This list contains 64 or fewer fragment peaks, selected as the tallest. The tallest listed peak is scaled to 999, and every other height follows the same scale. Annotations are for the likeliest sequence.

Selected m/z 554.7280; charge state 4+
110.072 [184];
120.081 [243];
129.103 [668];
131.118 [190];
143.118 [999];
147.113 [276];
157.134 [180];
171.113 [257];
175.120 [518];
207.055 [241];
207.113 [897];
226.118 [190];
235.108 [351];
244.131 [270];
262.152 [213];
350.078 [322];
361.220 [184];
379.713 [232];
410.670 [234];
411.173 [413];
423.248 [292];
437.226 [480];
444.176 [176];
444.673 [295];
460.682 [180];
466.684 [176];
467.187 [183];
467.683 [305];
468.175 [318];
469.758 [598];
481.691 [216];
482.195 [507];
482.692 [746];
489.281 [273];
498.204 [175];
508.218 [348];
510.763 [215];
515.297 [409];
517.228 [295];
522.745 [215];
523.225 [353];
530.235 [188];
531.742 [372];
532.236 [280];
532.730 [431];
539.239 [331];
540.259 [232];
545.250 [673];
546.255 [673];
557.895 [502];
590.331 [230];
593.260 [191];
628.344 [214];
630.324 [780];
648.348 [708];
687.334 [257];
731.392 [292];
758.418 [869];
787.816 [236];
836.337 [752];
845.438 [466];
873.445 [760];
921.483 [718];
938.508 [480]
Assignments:
m/z 110.072: immonium H
m/z 175.120: y1
m/z 545.250: b5
m/z 557.895: y14^3+
m/z 787.816: y13^2+
m/z 836.337: y14^2+
Possible peptides:
  LC(cam)DGVPDC(cam)TDGRDEGPHC(cam)R | 60%
  another sequence or form | 40%
Measured neutral mass: 2214.883 Da

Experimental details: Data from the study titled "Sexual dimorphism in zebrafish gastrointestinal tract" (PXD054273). Species of origin: Danio rerio. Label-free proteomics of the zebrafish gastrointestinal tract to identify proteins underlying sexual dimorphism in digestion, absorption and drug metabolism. Experimental condition: material: gastrointestinal tract. Enzyme used for proteolysis: trypsin. Which instrument and fragmentation? Q Exactive HF and HCD.